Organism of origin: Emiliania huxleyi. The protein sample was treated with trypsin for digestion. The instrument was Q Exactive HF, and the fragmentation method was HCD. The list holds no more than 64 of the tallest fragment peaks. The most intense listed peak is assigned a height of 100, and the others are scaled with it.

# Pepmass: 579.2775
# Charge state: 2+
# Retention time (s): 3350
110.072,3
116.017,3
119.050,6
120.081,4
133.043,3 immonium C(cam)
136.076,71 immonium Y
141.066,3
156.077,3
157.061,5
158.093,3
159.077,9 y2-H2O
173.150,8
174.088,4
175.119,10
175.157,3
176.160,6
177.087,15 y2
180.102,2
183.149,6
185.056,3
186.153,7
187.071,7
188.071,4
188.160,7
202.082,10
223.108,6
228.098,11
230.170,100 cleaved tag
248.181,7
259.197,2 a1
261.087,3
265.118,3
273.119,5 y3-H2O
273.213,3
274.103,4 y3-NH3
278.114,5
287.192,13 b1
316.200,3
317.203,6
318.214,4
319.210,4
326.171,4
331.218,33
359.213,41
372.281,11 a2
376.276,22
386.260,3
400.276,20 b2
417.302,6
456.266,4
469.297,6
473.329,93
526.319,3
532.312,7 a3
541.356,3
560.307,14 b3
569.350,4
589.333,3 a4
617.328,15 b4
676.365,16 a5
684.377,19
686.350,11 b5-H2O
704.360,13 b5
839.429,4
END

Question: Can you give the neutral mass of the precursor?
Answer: 1156.540 Da; that is (m/z − 1.00728) times 2.

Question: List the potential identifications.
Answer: [TMT6plex]-GLC[Carbamidomethyl]GSYNSA (prob. 99%)

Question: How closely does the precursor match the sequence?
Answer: With a calculated m/z of 579.2766, the error comes to +1.6 ppm.

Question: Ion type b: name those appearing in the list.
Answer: b1, b2, b3, b4 and b5.

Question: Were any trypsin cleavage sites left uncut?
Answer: Zero missed sites.

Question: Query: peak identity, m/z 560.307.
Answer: The peak at m/z 560.307 comes from b3, that is, the first 3 residues (GLC), charge 1+.